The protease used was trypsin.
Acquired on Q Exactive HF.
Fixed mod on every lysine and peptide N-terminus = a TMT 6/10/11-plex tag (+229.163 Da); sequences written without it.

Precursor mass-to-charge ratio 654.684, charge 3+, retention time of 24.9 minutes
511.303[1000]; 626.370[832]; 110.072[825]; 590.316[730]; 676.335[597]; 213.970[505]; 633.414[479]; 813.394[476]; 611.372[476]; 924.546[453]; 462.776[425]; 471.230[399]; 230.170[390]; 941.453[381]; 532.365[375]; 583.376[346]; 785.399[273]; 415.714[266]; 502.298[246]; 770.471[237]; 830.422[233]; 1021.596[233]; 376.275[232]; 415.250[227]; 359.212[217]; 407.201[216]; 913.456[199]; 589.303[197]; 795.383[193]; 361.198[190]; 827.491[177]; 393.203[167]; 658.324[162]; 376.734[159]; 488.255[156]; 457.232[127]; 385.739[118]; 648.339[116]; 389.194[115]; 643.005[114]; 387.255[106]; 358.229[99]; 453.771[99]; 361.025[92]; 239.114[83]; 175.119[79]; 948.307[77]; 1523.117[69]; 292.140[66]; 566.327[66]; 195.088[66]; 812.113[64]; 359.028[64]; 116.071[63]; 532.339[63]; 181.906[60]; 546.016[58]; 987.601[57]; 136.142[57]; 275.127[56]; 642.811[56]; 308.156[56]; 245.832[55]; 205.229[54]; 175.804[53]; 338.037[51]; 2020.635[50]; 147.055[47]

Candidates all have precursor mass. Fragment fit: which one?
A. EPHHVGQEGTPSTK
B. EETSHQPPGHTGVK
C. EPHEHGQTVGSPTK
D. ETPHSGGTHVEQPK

The answer is B.

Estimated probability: 99%
Fragment matches: y8++ 511.303; immonium H 110.072; b4 676.335; y4 633.414; b5 813.394; y7 924.546; y7++ 462.776; b6++ 471.230; intact tag 230.170; b6 941.453; y3 532.365; a5 785.399; y8-H2O++ 502.298; y5 770.471; y8 1021.596; y1 376.275; b1 359.212; b5++ 407.201; a6 913.456; b3 589.303; b5-H2O 795.383; y6 827.491; b4-H2O 658.324; y5-H2O++ 376.734; b2 488.255; y5++ 385.739; a4 648.339; internal-PPGH 389.194; y7-H2O++ 453.771; internal-HT 239.114; internal-PGH 292.140; y9-H2O++ 566.327; internal-GH 195.088